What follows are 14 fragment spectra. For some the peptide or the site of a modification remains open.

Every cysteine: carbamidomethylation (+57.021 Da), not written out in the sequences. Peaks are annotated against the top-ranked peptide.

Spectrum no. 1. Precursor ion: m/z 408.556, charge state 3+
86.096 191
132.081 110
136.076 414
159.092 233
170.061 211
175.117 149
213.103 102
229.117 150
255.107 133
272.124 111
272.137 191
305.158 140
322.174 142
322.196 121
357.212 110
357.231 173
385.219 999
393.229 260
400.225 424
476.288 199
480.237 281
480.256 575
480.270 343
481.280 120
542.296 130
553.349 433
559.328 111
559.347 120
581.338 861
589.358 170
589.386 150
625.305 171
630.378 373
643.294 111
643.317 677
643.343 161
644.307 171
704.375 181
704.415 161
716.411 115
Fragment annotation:
y1 +R: 175.117
y3 +AF: 393.229
y4 +S: 480.256
y5 +Y: 643.317
b2 +DR: 272.137
b3 +I: 385.219
b5 +PV: 581.338
y2-NH3: 305.158
y5-H2O: 625.305
b2-NH3: 255.107
a3: 357.231
a5: 553.349
imm(L/I): 86.096
imm(Y): 136.076
Rank 1: DRIPVYSAFR
ID confidence: secure

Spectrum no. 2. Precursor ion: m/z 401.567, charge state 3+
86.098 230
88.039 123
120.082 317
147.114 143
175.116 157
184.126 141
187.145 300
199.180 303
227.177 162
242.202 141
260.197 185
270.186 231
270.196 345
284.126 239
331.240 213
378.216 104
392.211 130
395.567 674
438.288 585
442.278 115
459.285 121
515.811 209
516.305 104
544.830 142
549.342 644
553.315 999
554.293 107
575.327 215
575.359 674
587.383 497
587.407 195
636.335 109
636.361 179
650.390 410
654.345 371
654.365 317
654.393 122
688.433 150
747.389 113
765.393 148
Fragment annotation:
y1 +K: 147.114
y2 +L: 260.197
y3 +A: 331.240
y5 +FA: 549.342
y6 +T: 650.390
b2 +RI: 270.196
b3++ +P: 184.126
b4 +A: 438.288
b5 +D: 553.315
b6 +T: 654.365
y7-H2O: 747.389
b6-H2O: 636.335
b7-H2O++: 392.211
a2: 242.202
precursor-H2O+++: 395.567
internal PAD: 284.126
imm(L/I): 86.098
imm(D): 88.039
imm(F): 120.082
Rank 1: RIPADTFAALK
ID confidence: secure

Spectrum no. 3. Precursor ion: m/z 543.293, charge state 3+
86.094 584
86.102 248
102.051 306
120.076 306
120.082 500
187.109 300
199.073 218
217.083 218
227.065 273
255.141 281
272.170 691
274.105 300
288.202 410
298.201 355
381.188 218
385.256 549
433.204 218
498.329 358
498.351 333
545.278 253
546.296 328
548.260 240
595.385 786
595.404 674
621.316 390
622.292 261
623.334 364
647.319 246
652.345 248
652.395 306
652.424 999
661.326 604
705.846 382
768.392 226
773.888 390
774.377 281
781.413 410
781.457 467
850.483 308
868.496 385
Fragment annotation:
y2 +PR: 272.170
y3 +I: 385.256
y5 +PL: 595.385
y5++: 298.201
y6 +G: 652.424
y7 +E: 781.457
y8 +S: 868.496
b4: 433.204
b5 +I: 546.296
b6 +D: 661.326
y2-NH3: 255.141
y8-H2O: 850.483
internal VS: 187.109
internal SE-H2O: 199.073
internal SE: 217.083
internal SEG: 274.105
imm(L/I): 86.094
imm(F): 120.082
Rank 1: IGDFIDVSEGPLIPR
ID confidence: secure

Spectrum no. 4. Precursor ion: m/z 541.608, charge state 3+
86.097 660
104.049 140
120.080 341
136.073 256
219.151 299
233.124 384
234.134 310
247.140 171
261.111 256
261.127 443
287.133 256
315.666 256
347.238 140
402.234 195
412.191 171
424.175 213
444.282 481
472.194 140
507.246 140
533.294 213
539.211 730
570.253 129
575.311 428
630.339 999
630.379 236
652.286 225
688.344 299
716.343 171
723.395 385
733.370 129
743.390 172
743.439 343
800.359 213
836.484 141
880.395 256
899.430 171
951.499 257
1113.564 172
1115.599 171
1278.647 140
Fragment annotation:
y4: 533.294
y5 +P: 630.339
b3 +NTA: 287.133
b7: 880.395
imm(L/I): 86.097
imm(F): 120.080
imm(Y): 136.073
Rank 1: NTAWPYFLPMLNR
ID confidence: probable

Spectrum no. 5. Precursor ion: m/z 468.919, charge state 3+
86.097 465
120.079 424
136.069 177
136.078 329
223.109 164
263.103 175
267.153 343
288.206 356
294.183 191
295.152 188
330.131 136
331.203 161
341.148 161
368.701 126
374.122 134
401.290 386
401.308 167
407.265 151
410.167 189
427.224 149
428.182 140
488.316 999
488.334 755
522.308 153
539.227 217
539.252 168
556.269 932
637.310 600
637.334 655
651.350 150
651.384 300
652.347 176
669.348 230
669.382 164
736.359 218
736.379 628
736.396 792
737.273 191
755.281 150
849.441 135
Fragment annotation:
y2 +FK: 294.183
y3 +L: 407.265
y5 +DD: 637.310
y6 +V: 736.396
y6++: 368.701
b4: 427.224
b5 +E: 556.269
b6 +L: 669.348
b5-NH3: 539.252
b6-H2O: 651.350
internal VDD: 330.131
imm(L/I): 86.097
imm(F): 120.079
Rank 1: KSPNELVDDLFK
ID confidence: secure

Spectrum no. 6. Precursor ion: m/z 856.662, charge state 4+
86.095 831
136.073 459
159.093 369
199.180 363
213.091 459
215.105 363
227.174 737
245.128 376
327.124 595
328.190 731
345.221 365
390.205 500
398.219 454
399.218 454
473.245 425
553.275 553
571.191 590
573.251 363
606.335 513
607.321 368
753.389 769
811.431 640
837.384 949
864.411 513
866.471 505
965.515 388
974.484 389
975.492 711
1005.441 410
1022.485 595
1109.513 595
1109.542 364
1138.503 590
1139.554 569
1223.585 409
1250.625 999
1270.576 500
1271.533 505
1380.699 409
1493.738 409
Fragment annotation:
y3 +GLR: 345.221
y5 +NF: 606.335
y9: 1022.485
y10 +S: 1109.513
y14: 1493.738
b2 +LL: 227.174
y9-NH3: 1005.441
a2: 199.180
imm(L/I): 86.095
imm(Y): 136.073
imm(W): 159.093
Rank 1: LLVISAPNDEDWAYSQQLSALSGQACNFGLR
ID confidence: uncertain

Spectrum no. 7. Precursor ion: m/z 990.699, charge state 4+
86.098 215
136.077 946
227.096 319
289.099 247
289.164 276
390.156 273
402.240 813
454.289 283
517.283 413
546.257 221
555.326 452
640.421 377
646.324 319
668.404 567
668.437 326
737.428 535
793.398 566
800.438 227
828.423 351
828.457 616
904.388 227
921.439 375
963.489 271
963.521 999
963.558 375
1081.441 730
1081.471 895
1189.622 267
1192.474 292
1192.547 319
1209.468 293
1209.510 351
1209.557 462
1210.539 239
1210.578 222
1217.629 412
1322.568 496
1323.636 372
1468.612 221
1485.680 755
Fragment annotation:
y2 +NR: 289.164
y3 +L: 402.240
y4 +D: 517.283
y5 +E: 646.324
y6 +F: 793.398
y7 +Q: 921.439
y8 +C: 1081.471
y9 +Q: 1209.510
y11 +YI: 1485.680
b5: 555.326
b6 +I: 668.404
imm(L/I): 86.098
imm(Y): 136.077
Rank 1: RSPLTICYPEYTGSNTYEEAAAYIQCQFEDLNR
ID confidence: probable

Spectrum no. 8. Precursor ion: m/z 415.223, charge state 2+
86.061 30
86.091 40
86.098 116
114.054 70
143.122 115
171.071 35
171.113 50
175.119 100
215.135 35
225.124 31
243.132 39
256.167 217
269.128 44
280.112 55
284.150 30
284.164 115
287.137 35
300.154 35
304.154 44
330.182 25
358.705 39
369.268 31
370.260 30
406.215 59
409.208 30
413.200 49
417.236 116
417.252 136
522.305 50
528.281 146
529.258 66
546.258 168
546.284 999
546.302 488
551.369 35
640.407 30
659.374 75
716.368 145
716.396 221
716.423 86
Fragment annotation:
y1 +R: 175.119
y3 +LE: 417.252
y4 +E: 546.284
y5 +I: 659.374
y6 +G: 716.396
y6++: 358.705
b1 +[Acetyl]-A: 114.054
b3 +GI: 284.164
b4 +E: 413.200
y2-NH3: 287.137
y4-H2O: 528.281
y4-NH3: 529.258
a1: 86.061
a3: 256.167
precursor-H2O++: 406.215
internal GI: 171.113
internal GIE: 300.154
imm(L/I): 86.098
Rank 1: [Acetyl]-AGIELER
ID confidence: uncertain
Could also be: [Acetyl]-AGLELER - uncertain
The sequence fits with Ile and with Leu.

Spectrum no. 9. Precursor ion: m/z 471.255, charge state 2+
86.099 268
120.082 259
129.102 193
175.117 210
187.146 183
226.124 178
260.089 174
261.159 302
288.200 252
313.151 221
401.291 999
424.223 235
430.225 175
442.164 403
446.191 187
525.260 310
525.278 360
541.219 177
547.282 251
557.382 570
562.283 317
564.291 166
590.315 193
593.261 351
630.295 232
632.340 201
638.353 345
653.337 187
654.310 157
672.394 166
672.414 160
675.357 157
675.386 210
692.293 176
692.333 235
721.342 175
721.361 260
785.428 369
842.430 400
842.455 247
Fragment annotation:
y2 +NK: 261.159
y3 +Y: 424.223
y4 +T: 525.260
y5 +I: 638.353
y6 +F: 785.428
y7 +G: 842.430
a2: 129.102
internal FITY: 525.278
imm(L/I): 86.099
imm(F): 120.082
Rank 1: VGFITYNK
ID confidence: favoured
Could also be: DPGDRLIR - outside chance
Another sequence also explains some of the peaks.

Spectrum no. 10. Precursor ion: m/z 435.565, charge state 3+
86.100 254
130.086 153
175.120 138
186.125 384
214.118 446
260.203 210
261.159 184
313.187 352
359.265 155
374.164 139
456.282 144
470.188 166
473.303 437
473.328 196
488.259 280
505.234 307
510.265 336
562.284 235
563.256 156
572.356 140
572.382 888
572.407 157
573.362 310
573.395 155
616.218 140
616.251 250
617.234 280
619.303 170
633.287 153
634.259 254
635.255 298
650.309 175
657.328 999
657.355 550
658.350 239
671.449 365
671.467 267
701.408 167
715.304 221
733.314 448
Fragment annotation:
y3 +VLK: 359.265
y4 +N: 473.303
y5 +V: 572.382
y6 +V: 671.449
b6: 634.259
b7 +V: 733.314
y1-NH3: 130.086
y4-NH3: 456.282
b6-H2O: 616.251
b6-NH3: 617.234
b7-H2O: 715.304
internal VVN: 313.187
Rank 1: TMQGSEVVNVLK
ID confidence: probable

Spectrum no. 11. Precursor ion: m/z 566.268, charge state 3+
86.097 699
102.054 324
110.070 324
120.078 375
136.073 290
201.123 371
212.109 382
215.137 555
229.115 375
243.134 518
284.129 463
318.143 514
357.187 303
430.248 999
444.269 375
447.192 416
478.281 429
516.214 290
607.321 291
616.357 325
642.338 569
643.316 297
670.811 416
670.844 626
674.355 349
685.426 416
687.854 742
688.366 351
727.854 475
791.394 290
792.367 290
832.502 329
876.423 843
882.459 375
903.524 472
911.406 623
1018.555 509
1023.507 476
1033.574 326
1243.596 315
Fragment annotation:
y3 +PWK: 430.248
y7: 876.423
y8 +F: 1023.507
y10 +GY: 1243.596
y12++ +NP: 727.854
y13++ +E: 792.367
b2 +LE: 243.134
a2: 215.137
internal PGY: 318.143
imm(L/I): 86.097
imm(E): 102.054
imm(H): 110.070
Rank 1: LENPGYFPHPDPWK
ID confidence: probable

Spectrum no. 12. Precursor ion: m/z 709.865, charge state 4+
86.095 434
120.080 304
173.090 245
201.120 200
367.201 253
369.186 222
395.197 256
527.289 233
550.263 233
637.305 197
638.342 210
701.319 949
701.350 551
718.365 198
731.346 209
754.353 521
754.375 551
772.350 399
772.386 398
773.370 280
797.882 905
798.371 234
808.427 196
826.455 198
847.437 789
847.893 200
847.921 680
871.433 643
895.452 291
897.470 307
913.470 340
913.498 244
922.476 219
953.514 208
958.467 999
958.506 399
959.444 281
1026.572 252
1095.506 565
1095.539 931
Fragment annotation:
y6: 701.319
y7 +A: 772.350
y8 +V: 871.433
y9 +S: 958.467
y10 +H: 1095.506
y14++: 754.353
y15++ +S: 797.882
b2 +TA: 173.090
b8: 731.346
b6-H2O: 527.289
b10-H2O: 913.470
internal SL: 201.120
internal HSVA: 395.197
imm(L/I): 86.095
Rank 1: TATSLAEGLSLVVSPDSIHSVAPENEGR
ID confidence: probable

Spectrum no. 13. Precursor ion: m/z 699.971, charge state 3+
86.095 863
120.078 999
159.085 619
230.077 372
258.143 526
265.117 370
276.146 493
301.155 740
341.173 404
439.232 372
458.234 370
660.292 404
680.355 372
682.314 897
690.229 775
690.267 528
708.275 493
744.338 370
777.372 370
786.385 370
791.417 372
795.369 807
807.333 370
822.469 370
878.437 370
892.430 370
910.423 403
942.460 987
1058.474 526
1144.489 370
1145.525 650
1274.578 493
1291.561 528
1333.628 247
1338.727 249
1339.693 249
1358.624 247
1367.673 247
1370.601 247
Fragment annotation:
y5: 682.314
y7 +FL: 942.460
y10 +FSD: 1291.561
b5: 708.275
b6 +V: 807.333
y2-H2O: 258.143
y6-H2O: 777.372
y10-NH3: 1274.578
y12-H2O++: 744.338
a2: 265.117
imm(L/I): 86.095
Rank 1: EYWNDVFSDFLNEYEK
ID confidence: probable

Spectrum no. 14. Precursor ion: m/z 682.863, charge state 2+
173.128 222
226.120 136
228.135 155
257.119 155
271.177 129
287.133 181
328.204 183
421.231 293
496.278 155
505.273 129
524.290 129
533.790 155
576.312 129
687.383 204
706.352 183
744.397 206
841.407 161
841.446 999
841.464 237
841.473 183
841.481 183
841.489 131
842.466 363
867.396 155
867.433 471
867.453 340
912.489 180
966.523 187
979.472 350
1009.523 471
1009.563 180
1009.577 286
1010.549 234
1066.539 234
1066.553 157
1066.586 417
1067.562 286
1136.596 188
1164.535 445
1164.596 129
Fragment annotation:
y7: 687.383
y8 +G: 744.397
y9 +P: 841.446
y9++: 421.231
y10 +A: 912.489
y11 +P: 1009.523
y11++: 505.273
y12 +G: 1066.553
y12++: 533.790
b3 +VGA: 228.135
b7: 524.290
y2-NH3: 271.177
y11-H2O++: 496.278
internal AGP: 226.120
Rank 1: VGAAGPAPGTGSGPLR
ID confidence: probable

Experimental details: Sample: Homo sapiens. Protein digestion was performed with trypsin. MS instrument: TripleTOF 5600.